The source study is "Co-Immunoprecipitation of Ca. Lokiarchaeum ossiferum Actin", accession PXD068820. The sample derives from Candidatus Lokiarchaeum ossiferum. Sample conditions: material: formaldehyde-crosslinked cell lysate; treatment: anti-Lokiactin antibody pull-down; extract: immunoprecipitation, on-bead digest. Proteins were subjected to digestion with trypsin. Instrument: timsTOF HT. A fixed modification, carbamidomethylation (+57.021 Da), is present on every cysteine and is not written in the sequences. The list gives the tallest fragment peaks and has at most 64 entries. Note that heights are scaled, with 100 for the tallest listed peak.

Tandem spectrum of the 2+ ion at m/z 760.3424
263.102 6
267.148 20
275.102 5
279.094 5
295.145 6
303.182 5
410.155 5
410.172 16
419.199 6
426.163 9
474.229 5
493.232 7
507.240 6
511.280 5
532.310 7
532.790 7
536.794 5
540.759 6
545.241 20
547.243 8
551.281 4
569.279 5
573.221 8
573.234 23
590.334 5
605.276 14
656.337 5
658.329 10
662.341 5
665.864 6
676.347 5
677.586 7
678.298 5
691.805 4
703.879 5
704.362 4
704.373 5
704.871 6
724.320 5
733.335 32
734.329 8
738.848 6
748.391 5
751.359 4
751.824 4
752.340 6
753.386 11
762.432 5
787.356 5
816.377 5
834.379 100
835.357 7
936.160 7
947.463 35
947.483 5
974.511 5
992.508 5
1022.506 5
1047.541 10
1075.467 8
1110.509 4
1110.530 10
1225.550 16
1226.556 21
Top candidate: FFDYITQCSNPK - 99%
Calculated monoisotopic mass: 1518.6813 Da | Mass error: -7.3 ppm | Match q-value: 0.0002 | Protein match: glycine--tRNA ligase (NEF87_004429, A0ABY6HX85) | Residues: 88-99 | Organism: Candidatus Lokiarchaeum | Observed mass: 1518.670 Da
Explained peaks:
263.102 6 FD internal
267.148 20 a2
275.102 5 ?
279.094 5 ?
295.145 6 b2
303.182 5 ?
410.155 5 ?
410.172 16 b3
419.199 6 ?
426.163 9 ?
474.229 5 y8++
493.232 7 DYIT internal
507.240 6 ?
511.280 5 ?
532.310 7 ?
532.790 7 ?
536.794 5 ?
540.759 6 ?
545.241 20 a4
547.243 8 y9-NH3++
551.281 4 ?
569.279 5 ?
573.221 8 ?
573.234 23 b4
590.334 5 ?
605.276 14 y5
656.337 5 ?
658.329 10 ?
662.341 5 ?
665.864 6 ?
676.347 5 ?
677.586 7 ?
678.298 5 y11-NH3++
691.805 4 ?
703.879 5 ?
704.362 4 ?
704.373 5 ?
704.871 6 ?
724.320 5 ?
733.335 32 y6
734.329 8 ?
738.848 6 ?
748.391 5 ?
751.359 4 ?
751.824 4 parent-NH3++
752.340 6 ?
753.386 11 ?
762.432 5 ?
787.356 5 b6
816.377 5 y7-H2O
834.379 100 y7
835.357 7 ?
936.160 7 ?
947.463 35 y8
947.483 5 ?
974.511 5 ?
992.508 5 ?
1022.506 5 ?
1047.541 10 ?
1075.467 8 b8
1110.509 4 ?
1110.530 10 y9
1225.550 16 y10
1226.556 21 y10 13C